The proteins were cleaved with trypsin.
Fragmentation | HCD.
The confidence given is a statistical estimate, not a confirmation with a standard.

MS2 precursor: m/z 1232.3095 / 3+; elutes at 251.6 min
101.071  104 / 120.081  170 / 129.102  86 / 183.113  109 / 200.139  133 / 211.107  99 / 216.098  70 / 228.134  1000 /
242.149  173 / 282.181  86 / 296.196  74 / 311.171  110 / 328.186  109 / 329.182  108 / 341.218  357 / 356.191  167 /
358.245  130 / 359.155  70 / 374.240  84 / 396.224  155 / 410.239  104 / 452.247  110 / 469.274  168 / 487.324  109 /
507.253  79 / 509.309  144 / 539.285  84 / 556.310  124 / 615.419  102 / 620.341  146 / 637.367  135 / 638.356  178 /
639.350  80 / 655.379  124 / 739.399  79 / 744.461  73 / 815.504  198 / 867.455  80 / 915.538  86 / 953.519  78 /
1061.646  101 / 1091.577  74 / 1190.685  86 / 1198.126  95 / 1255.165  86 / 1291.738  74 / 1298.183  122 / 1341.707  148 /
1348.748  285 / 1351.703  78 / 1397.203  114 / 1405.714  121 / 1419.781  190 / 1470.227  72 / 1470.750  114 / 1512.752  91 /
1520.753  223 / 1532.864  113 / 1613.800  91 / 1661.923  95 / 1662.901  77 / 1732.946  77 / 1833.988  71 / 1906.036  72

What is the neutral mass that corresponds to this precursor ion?
Subtract 1.00728 from the m/z and multiply the result by 3: 3693.907 Da.

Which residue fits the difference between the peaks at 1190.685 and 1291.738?
The observed gap, 101.053, agrees with the residue mass of threonine (T), 101.048.

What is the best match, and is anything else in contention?
LNLQSVTEQSSLDDFLATAELAGTEFVAEKLNIK
Assignment confidence: confident

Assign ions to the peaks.
- b2, 228.134
- b3, 341.218
- y12, 1348.748
- y28^2, 1520.753
- y7, 815.504
- y13, 1419.781
- b6-NH3, 638.356
- internal LQ, 242.149
- Imm-F, 120.081
- b4, 469.274
- internal NLQ, 356.191
- y25^2, 1341.707
- b6-H2O, 637.367
- a2, 200.139
- b5, 556.310
- b6, 655.379
- y24^2, 1298.183
- y26^2, 1405.714
- y26-NH3^2, 1397.203
- y14, 1532.864
- b4-NH3, 452.247
- internal LQS-H2O, 311.171
- y4, 487.324
- internal LQS, 329.182
- Imm-Q, 101.071
- y5, 615.419
- y9, 1061.646
- b2-NH3, 211.107
- y15, 1661.923
- y22^2, 1198.126
- y30^2, 1613.800
- y1-H2O, 129.102
- y10, 1190.685
- y3, 374.240
- b5-NH3, 539.285
- b8-H2O, 867.455
- b7-NH3, 739.399
- y16, 1732.946
- y11, 1291.738
- y6, 744.461
- y27^2, 1470.227
- y17, 1833.988
- internal TEQ, 359.155
- internal QS, 216.098

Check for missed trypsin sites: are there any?
Uncut after K30; total 1.

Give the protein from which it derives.
Large subunit GTPase 1 homolog (LSG1, Q9H089), residues 48 to 81.